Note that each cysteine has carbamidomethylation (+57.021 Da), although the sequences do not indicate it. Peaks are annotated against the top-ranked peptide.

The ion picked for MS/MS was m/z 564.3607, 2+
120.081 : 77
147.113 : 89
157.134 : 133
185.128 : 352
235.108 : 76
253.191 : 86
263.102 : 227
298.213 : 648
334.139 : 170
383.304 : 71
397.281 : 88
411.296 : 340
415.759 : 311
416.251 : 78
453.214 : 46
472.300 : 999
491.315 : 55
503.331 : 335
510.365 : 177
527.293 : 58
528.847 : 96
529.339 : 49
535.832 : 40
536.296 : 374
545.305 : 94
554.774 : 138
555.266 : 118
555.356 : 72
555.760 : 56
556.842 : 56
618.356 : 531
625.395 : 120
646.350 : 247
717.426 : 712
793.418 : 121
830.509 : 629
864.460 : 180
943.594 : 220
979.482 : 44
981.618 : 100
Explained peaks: y1 (147.113), y4 (503.331), y5 (618.356), y6 (717.426), y7 (830.509), y7 2+ (415.759), y8 (943.594), y8 2+ (472.300), y9 2+ (528.847), b2 (185.128), b3 (298.213), b4 (411.296), b5 (510.365), b6 (625.395), b9 (981.618), a2 (157.134), a4 (383.304), precursor-H2O 2+ (555.356)
Proposed peptide: ALILVDSLRK, firm, 99%
Mass error: -0.5 ppm
Intensity explained: 71%
Precursor neutral mass: 1126.707 Da

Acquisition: Recorded for this sample: run type: standard. Fragmentation technique: HCD. The peptides are synthetic standards.